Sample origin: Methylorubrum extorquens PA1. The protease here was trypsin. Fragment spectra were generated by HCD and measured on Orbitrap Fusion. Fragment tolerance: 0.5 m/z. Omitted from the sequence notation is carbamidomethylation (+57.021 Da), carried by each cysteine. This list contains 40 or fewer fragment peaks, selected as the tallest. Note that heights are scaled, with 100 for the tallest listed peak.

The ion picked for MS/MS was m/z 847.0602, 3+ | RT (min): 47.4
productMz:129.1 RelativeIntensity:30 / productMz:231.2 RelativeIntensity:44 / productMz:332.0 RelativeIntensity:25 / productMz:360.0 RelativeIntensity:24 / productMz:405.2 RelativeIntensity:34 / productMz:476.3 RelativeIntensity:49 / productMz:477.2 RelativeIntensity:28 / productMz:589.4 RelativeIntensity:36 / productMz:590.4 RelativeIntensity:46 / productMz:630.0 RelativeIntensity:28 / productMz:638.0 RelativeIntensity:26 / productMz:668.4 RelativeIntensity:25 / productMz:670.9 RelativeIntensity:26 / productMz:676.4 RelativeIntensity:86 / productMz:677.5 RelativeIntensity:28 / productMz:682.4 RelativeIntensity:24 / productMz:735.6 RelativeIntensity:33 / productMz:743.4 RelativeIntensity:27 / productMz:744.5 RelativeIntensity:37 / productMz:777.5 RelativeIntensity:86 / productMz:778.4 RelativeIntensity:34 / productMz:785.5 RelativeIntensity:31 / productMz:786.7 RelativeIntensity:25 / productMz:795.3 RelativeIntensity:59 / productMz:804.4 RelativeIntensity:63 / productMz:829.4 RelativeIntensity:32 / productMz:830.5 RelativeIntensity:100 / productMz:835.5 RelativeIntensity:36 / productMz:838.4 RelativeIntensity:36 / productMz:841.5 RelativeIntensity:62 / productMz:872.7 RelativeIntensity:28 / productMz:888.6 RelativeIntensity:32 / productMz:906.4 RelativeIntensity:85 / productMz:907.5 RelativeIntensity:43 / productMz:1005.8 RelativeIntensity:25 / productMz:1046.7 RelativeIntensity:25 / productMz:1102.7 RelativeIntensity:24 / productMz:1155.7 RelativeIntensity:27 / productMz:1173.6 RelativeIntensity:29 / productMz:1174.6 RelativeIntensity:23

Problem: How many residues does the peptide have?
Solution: 23 residues long.

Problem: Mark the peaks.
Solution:
405.2	y(3)
476.3	y(4)
589.4	y(5)
638.0	b(12)++
670.9	y(18)+++
676.4	y(6)
677.5	y(6) M+1
777.5	y(7)
778.4	y(7) M+1
804.4	y(22)+++
906.4	y(8)
907.5	y(8) M+1
1005.8	y(18)++
1173.6	b(11)
1174.6	b(11) M+1

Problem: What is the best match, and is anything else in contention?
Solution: ESDVVARDTEATETEETSLATER - 99%